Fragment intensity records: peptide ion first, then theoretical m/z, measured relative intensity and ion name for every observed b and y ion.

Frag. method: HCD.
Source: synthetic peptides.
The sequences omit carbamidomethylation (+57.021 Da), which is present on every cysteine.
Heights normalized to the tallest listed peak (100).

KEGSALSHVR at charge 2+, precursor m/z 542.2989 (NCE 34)
175.119  100.0 <y1>, 237.121  6.0 <b5^2>, 258.145  8.0 <b2>,
274.187  3.9 <y2>, 306.185  30.5 <y5^2>, 315.166  2.3 <b3>,
385.219  4.1 <y7^2>, 411.246  5.9 <y3>, 413.730  4.9 <y8^2>,
473.235  7.8 <b5>, 478.251  6.5 <y9^2>, 498.278  13.5 <y4>,
586.320  10.5 <b6>, 611.362  12.4 <y5>, 682.399  10.8 <y6>,
769.432  8.3 <y7>, 826.453  54.9 <y8>, 909.479  5.1 <b9>,
955.496  45.0 <y9>

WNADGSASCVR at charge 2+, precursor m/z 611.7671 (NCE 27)
175.119  8.9 <y1>, 274.187  3.8 <y2>, 301.130  54.7 <b2>,
368.674  0.6 <y7^2>, 372.167  17.3 <b3>, 434.218  9.9 <y3>,
461.706  3.1 <y9^2>, 487.194  7.3 <b4>, 518.727  2.3 <y10^2>,
521.250  31.9 <y4>, 544.215  1.3 <b5>, 592.287  43.4 <y5>,
631.247  1.2 <b6>, 679.319  24.5 <y6>, 702.284  0.7 <b7>,
736.341  74.4 <y7>, 851.368  59.2 <y8>, 922.405  100.0 <y9>,
1036.448  29.4 <y10>, 1048.415  2.0 <b10>

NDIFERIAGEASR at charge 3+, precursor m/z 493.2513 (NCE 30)
167.098  0.1 <y3^2>, 175.119  2.8 <y1>, 230.077  21.1 <b2>,
260.130  0.3 <y5^2>, 262.151  0.9 <y2>, 295.648  0.3 <y6^2>,
333.188  5.6 <y3>, 343.161  7.3 <b3>, 388.190  1.1 <b6^2>,
430.241  7.3 <y8^2>, 444.732  0.1 <b7^2>, 462.231  1.5 <y4>,
490.230  0.2 <b4>, 494.762  18.9 <y9^2>, 519.252  11.5 <y5>,
568.296  100.0 <y10^2>, 573.283  0.6 <b10^2>, 590.289  6.2 <y6>,
624.838  43.1 <y11^2>, 682.352  14.6 <y12^2>, 703.373  1.8 <y7>,
775.373  1.1 <b6>, 888.457  0.3 <b7>

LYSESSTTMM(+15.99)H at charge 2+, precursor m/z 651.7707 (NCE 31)
156.077  21.7 <y1>, 277.155  66.3 <b2>, 303.112  28.3 <y2>,
364.187  18.7 <b3>, 405.660  0.9 <y7^2>, 434.153  18.8 <y3>,
470.181  1.3 <y8^2>, 493.229  2.0 <b4>, 513.697  1.7 <y9^2>,
535.200  19.7 <y4>, 580.261  1.6 <b5>, 595.229  4.4 <y10^2>,
636.248  18.2 <y5>, 723.280  27.1 <y6>, 810.312  48.7 <y7>,
939.355  17.1 <y8>, 1026.387  100.0 <y9>, 1189.450  10.6 <y10>

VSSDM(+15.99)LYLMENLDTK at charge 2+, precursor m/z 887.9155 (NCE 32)
147.113  14.2 <y1>, 187.108  15.5 <b2>, 248.160  33.6 <y2>,
363.187  27.4 <y3>, 389.167  12.6 <b4>, 476.271  16.6 <y4>,
536.202  8.1 <b5>, 590.314  27.1 <y5>, 649.286  12.3 <b6>,
719.357  42.3 <y6>, 812.349  3.4 <b7>, 850.398  71.4 <y7>,
963.482  87.9 <y8>, 1126.545  100.0 <y9>, 1239.629  28.7 <y10>,
1386.664  4.5 <y11>

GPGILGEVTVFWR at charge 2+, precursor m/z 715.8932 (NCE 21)
155.081  1.6 <b2>, 175.119  6.5 <y1>, 212.103  5.4 <b3>,
325.187  48.5 <b4>, 361.198  11.0 <y2>, 438.271  58.7 <b5>,
495.293  9.3 <b6>, 508.267  20.3 <y3>, 553.803  1.5 <y9^2>,
607.335  13.5 <y4>, 610.345  1.7 <y10^2>, 624.335  11.5 <b7>,
687.382  6.8 <y12^2>, 708.383  26.1 <y5>, 723.404  13.2 <b8>,
807.451  22.4 <y6>, 824.451  6.9 <b9>, 923.520  10.4 <b10>,
936.494  14.0 <y7>, 993.515  100.0 <y8>, 1070.588  4.0 <b11>,
1106.599  92.0 <y9>, 1219.683  1.5 <y10>, 1256.667  3.4 <b12>,
1276.705  5.8 <y11>